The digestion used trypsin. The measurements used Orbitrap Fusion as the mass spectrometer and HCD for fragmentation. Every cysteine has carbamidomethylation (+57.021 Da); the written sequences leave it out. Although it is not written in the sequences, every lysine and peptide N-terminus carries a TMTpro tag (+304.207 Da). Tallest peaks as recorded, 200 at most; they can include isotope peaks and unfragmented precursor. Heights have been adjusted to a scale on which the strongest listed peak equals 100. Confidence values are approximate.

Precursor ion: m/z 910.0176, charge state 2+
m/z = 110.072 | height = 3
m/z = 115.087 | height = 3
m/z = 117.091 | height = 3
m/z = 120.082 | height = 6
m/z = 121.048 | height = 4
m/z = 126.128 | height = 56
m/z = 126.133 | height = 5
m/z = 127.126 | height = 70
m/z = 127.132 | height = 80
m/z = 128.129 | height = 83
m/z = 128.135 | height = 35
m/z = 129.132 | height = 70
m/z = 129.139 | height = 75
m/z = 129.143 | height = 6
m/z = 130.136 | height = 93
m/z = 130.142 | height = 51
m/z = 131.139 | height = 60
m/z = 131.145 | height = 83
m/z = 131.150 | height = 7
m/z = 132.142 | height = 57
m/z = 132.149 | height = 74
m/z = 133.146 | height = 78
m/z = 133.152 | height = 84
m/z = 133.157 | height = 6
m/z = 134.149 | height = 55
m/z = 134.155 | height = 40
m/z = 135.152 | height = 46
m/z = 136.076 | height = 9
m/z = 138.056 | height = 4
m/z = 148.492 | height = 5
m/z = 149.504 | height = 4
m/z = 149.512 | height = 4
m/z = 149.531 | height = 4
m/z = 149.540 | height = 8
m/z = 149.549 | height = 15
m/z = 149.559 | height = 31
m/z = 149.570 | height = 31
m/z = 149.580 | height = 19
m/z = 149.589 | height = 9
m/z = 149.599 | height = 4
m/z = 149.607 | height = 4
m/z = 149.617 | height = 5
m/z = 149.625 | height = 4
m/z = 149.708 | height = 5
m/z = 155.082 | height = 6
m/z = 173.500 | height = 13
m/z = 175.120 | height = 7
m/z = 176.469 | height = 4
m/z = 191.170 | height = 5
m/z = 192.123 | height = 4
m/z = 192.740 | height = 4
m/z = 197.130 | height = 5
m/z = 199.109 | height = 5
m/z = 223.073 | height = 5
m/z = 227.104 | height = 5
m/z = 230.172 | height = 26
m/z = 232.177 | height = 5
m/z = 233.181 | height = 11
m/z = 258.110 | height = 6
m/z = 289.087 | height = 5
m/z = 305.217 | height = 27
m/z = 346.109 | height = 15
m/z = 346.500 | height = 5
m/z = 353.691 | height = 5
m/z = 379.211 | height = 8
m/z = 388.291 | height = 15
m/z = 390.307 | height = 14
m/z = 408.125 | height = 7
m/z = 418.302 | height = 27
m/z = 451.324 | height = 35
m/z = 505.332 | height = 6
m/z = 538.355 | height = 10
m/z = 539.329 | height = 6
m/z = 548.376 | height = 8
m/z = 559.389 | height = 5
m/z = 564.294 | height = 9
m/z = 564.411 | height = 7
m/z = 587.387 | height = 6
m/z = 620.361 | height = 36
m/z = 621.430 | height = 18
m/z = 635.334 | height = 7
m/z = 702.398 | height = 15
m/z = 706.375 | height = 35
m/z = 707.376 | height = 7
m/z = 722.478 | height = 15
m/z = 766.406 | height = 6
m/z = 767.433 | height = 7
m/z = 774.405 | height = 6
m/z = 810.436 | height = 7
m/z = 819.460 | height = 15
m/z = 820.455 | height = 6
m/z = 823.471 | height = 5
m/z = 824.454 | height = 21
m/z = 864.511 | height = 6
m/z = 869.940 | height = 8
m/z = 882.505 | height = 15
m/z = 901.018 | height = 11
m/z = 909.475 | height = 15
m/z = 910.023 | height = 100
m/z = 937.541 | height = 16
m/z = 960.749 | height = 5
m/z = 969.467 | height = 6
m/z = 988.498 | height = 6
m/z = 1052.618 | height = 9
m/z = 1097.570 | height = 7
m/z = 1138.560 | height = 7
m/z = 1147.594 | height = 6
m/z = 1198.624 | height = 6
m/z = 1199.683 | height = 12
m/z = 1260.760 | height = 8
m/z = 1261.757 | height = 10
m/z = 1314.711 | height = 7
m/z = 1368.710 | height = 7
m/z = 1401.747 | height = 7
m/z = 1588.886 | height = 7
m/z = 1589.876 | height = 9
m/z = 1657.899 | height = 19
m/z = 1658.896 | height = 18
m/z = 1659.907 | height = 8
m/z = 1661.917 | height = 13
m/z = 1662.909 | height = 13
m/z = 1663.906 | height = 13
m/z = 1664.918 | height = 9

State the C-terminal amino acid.
It is lysine (K).

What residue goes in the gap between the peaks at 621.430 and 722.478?
gap=101.048; residue=threonine (T); residue mass=101.048

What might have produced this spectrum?
LSDFGLCTGLK - 99%

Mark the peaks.
120.08 Imm-F, 126.13 reporter ion, 126.13 reporter ion, 127.13 reporter ion, 127.13 reporter ion, 128.13 reporter ion, 128.14 reporter ion, 129.13 reporter ion, 129.14 reporter ion, 129.14 reporter ion, 130.14 reporter ion, 130.14 reporter ion, 131.14 reporter ion, 131.15 reporter ion, 131.15 reporter ion, 132.14 reporter ion, 132.15 reporter ion, 133.15 reporter ion, 133.15 reporter ion, 133.16 reporter ion, 134.15 reporter ion, 134.16 reporter ion, 135.15 reporter ion, 305.22 intact tag, 390.31 a1, 418.30 b1, 451.32 y1, 505.33 b2, 564.41 y2, 620.36 b3, 621.43 y3, 722.48 y4, 767.43 b4, 824.45 b5, 864.51 y5-H2O, 882.51 y5, 901.02 prec-H2O(2+), 910.02 prec(2+), 937.54 b6, 1052.62 y7, 1097.57 b7, 1198.62 b8, 1199.68 y8, 1314.71 y9, 1368.71 b10, 1401.75 y10

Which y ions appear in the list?
y1, y2, y3, y4, y5, y7, y8, y9 and y10.

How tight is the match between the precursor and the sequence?
Compared with the calculated m/z (910.0176), the error amounts to 0.0 ppm.

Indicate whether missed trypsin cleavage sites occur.
No site was missed.